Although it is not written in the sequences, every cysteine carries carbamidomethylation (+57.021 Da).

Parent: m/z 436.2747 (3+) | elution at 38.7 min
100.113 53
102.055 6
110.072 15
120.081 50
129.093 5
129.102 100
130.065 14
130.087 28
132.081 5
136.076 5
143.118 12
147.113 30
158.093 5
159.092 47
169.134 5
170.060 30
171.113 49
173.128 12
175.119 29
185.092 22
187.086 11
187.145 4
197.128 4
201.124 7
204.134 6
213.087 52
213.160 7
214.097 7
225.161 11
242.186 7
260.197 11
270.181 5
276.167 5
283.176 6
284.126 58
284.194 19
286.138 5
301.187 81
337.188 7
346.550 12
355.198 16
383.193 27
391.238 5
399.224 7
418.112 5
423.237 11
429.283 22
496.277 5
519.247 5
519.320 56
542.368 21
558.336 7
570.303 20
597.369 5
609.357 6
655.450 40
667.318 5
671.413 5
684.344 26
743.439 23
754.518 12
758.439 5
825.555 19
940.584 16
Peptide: IGVPDAVLLKPGK
Probability: 0.99
Calculated monoisotopic mass: 1305.8020 Da
Error: +0.2 ppm
Share of listed intensity explained: 52%
Neutral mass: 1305.802 Da
Order taken from the database: none
Peak annotations: 147.113 is y1; 204.134 is y2; 301.187 is y3; 429.283 is y4; 542.368 is y5; 655.450 is y6; 754.518 is y7; 825.555 is y8; 940.584 is y9; 519.320 is y10^2; 346.550 is y10^3; 597.369 is y12^2; 171.113 is b2; 270.181 is b3; 129.102 is y1-18; 130.087 is y1-17; 283.176 is y3-18; 143.118 is a2; 242.186 is a3; 284.126 is int PDA; 286.138 is int DAV; 383.193 is int VPDA; 399.224 is int DAVL; 496.277 is int PDAVL; 609.357 is int PDAVLL

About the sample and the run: The sample was sourced from Myxococcus xanthus DK 1622. Experimental condition: strain: DK1622 derivative. Proteins were digested with trypsin. Measurements were performed with Q Exactive as the instrument.